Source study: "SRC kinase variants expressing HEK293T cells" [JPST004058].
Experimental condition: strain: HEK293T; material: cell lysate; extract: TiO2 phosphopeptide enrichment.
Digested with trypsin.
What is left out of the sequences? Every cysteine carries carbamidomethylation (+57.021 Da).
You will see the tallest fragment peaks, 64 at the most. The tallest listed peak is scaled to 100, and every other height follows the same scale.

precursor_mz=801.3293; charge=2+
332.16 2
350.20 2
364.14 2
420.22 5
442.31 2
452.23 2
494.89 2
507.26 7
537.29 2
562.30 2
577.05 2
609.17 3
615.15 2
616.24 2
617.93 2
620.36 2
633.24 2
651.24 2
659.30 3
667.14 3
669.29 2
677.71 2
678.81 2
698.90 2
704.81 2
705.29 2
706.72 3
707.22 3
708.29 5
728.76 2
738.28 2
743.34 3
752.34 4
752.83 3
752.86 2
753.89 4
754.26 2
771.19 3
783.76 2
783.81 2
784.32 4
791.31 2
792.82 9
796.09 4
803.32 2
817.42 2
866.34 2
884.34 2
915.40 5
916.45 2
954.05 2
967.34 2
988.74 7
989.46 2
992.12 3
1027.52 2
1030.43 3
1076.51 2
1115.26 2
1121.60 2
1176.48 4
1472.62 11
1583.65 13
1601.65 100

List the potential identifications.
EGPSGSGDS[Phospho]QLSASSR
Estimated probability: 0.95
Runners-up: -

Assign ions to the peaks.
y3-NH3 at 332.16, y4 at 420.22, y5 at 507.26, y12^2 at 616.24, y13-NH3^2 at 651.24, y14-H3PO4^2 at 659.30, y14^2 at 708.29, parent-H3PO4^2 at 752.34, parent-NH3^2 at 792.82, y8-H3PO4 at 817.42, b10-H3PO4 at 884.34, y8 at 915.40, y10-H3PO4 at 989.46, y9 at 1030.43, y11-H3PO4 at 1076.51, y15 at 1472.62, parent at 1601.65

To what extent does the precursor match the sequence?
From the calculated m/z, 801.3256, an error of +4.6 ppm follows.